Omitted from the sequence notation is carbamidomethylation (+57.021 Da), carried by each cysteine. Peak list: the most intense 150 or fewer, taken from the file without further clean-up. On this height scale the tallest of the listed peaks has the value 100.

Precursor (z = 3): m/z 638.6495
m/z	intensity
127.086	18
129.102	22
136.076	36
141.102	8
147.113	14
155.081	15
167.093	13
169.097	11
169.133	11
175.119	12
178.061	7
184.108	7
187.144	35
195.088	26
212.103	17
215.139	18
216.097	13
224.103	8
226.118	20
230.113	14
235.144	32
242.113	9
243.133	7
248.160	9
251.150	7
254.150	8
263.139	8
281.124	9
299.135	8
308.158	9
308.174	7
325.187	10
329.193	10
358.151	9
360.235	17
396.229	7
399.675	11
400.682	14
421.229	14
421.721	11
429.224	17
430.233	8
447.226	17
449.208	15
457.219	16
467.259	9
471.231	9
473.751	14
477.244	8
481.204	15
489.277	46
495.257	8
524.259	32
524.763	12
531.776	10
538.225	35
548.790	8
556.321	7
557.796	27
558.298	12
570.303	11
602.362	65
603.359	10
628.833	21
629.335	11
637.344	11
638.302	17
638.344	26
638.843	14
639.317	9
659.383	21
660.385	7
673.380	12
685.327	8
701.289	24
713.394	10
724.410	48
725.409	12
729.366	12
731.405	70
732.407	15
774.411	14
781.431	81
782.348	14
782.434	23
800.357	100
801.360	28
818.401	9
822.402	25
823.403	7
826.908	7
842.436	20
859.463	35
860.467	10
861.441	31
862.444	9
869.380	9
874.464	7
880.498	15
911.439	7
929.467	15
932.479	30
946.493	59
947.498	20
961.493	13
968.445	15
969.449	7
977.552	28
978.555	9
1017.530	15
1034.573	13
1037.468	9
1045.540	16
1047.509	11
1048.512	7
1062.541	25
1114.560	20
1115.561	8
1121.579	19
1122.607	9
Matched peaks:
147.113: y1 +K
360.235: y3 +RG
489.277: y4 +E
602.362: y5 +I
731.405: y6 +E
859.463: y7 +Q
430.233: y7(2+)
946.493: y8 +S
473.751: y8(2+)
1017.530: y9 +A
557.796: y10(2+) +P
729.366: y13(2+) +LDD
263.139: b2 +VY
457.219: b4 +GH
570.303: b5 +L
685.327: b6 +D
800.357: b7 +D
400.682: b7(2+)
449.208: b8(2+) +P
968.445: b9 +A
129.102: y1-H2O
713.394: y6-H2O
842.436: y7-NH3
421.229: y7-H2O(2+)
421.721: y7-NH3(2+)
929.467: y8-NH3
548.790: y10-H2O(2+)
782.348: b7-H2O
1037.468: b10-H2O
235.144: a2
429.224: a4
141.102: PA-CO internal
167.093: GH-CO internal
169.097: PA internal
195.088: GH internal
215.139: EI-CO internal
216.097: SQ internal
243.133: EI internal
251.150: HL internal
308.174: GHL internal
358.151: YGH internal
471.231: YGHL internal
481.204: HLDD internal
136.076: immonium Y
558.298: y10(2+) M+1
603.359: y5 M+1
732.407: y6 M+1
801.360: b7 M+1
860.467: y7 M+1
947.498: y8 M+1
969.449: b9 M+1
Peptide: VYGHLDDPASQEIERGK, 99%
Modified residues: none
Precursor error: -0.6 ppm
Matched intensity: 49%
Bonds covered: 13 of 16
Source protein: Aconitate hydratase, mitochondrial (ACO2, Q99798)
Residues: 70-86
Precursor neutral mass: 1912.927 Da
Residues whose order the peaks leave open: V1-Y2, G3-H4, R15-G16

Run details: The sample is from Homo sapiens. The sample: clinical group: histologically normal; time: fetal; material: liver; extract: basic reversed-phase peptide fractionation; method: basic reversed-phase fractionation, LTQ Orbitrap Elite; fraction: 17. Fragmentation = HCD.